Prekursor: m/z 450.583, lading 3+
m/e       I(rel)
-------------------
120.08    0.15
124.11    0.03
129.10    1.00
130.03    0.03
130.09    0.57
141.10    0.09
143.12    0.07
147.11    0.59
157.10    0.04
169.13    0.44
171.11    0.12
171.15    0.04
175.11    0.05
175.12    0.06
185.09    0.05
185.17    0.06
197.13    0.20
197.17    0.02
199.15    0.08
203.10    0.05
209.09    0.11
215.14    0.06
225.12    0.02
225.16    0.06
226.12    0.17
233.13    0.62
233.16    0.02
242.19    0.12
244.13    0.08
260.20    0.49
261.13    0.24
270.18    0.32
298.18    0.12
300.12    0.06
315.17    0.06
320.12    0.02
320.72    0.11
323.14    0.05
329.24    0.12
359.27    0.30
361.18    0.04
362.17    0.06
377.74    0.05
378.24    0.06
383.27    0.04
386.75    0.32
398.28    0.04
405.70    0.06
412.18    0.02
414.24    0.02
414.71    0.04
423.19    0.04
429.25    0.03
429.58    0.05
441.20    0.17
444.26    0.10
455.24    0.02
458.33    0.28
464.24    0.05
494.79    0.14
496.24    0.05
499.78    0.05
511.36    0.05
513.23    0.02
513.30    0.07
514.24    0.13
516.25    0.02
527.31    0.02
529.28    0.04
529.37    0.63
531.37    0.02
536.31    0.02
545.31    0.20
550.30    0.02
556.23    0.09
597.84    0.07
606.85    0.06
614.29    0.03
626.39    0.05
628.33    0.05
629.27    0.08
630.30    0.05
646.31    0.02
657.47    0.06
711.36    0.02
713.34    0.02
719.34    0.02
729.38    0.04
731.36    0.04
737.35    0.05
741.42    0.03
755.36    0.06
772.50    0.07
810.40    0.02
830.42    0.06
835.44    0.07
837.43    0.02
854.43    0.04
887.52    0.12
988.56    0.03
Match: M[+15.9949]LTTDDKAVVLK (very strong)
Mods: oxidation on M1 | Chemical formula: C58H104N14O20S | Intensity explained: 70% | Cleavages seen: 10 of 11 | Protein match: FAD-dependent oxidoreductase domain-containing protein 1 (FOXRED1, Q96CU9) | Organism: Homo sapiens | Neutral mass: 1348.727 Da
Ions assigned:
mz,ion
147.11,y1
260.20,y2
359.27,y3
458.33,y4
529.37,y5
657.47,y6
329.24,y6++
772.50,y7
386.75,y7++
887.52,y8
444.26,y8++
988.56,y9
494.79,y9++
545.31,y10++
261.13,b2
362.17,b3
496.24,b9++
129.10,y1-H2O
130.09,y1-NH3
242.19,y2-H2O
320.72,y6-NH3++
377.74,y7-H2O++
378.24,y7-NH3++
536.31,y10-H2O++
197.13,b2-CH4SO
298.18,b3-CH4SO
233.13,a2
429.25,precursor-CH4SO+++
143.12,internal AV-CO
171.11,internal AV
171.15,internal VV-CO
175.11,internal TT-CO
185.09,internal TT-H2O
199.15,internal VV
203.10,internal TT
215.14,internal LT
244.13,internal DK
270.18,internal AVV
315.17,internal DKA
383.27,internal AVVL
398.28,internal KAVV
414.24,internal DKAV

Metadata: Origin (species): Homo sapiens. Protein digestion was performed with trypsin. The method of fragmentation was HCD.